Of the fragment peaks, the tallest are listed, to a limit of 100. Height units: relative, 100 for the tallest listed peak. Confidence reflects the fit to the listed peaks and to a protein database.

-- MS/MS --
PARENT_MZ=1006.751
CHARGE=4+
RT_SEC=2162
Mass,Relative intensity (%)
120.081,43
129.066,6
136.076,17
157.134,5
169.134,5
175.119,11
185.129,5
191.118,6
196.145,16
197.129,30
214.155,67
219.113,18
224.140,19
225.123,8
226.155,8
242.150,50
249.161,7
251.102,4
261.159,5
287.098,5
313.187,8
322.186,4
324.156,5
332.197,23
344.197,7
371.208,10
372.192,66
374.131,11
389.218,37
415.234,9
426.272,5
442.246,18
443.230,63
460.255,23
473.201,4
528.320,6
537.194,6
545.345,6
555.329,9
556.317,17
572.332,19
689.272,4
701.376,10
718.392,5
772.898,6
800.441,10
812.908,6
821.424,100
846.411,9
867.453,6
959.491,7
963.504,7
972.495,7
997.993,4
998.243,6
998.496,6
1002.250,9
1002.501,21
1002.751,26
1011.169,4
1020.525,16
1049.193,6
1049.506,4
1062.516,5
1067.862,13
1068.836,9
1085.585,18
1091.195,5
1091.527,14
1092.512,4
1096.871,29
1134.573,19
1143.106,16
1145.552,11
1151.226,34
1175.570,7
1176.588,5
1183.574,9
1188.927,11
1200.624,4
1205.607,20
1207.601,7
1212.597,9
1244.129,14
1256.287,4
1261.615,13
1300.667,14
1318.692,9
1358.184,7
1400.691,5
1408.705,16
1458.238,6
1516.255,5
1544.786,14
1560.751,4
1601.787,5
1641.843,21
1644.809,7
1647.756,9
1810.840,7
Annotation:
ion	m/z
y1	175.119
y2	322.186
y4	572.332
y5	701.376
y6	800.441
y7	963.504
y8	1020.525
y9	1134.573
y10	1205.607
y11	1318.692
y13	1544.786
y13++	772.898
y14	1641.843
y14++	821.424
y18++	1085.585
y19++	1143.106
y20++	1200.624
y21++	1244.129
y22++	1300.667
y22+++	867.453
y23++	1358.184
y24++	1408.705
y25++	1458.238
y25+++	972.495
y28+++	1067.862
y29++	1644.809
y29+++	1096.871
y30+++	1151.226
y31+++	1188.927
y32+++	1212.597
y33+++	1261.615
b2	242.150
b3	389.218
b4	460.255
y14-NH3++	812.908
b2-H2O	224.140
b2-NH3	225.123
b3-H2O	371.208
b3-NH3	372.192
b4-H2O	442.246
b4-NH3	443.230
b5-H2O	555.329
b5-NH3	556.317
b6-H2O	718.392
b10-H2O	1091.527
b10-NH3	1092.512
b21-NH3++	1183.574
a2	214.155
precursor-H2O++++	1002.250
precursor-NH3++++	1002.501
int(AL-CO)	157.134
int(AL)	185.129
int(FA-CO)	191.118
int(FA)	219.113
int(PK)	226.155
int(YS)	251.102
int(LF)	261.159
int(GND)	287.098
int(PPE)	324.156
int(LFA)	332.197
int(SGND)	374.131
immonium F	120.081
immonium Y	136.076
precursor-NH3++++ iso1	1002.751
Match: QLFALYSGNDVTDISDDRFPKPPEIANGYVEHLFR
Confidence in the match: firm
PTMs: none
Formula: C183H271N47O56
Calculated mass: 4022.9803 Da
Intensity explained: 82%
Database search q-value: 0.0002
Protein's organism: Homo sapiens
Order taken from the database: Q1-L2, G8-D10, R18-K21, P23-E24, H32-L33

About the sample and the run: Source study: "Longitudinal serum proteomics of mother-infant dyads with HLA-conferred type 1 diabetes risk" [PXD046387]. Source organism: Homo sapiens. Recorded for this sample: material: serum; clinical group: HLA-conferred type 1 diabetes risk; time: time of delivery. The protein sample was treated with trypsin for digestion. Setup: Q Exactive HF, HCD.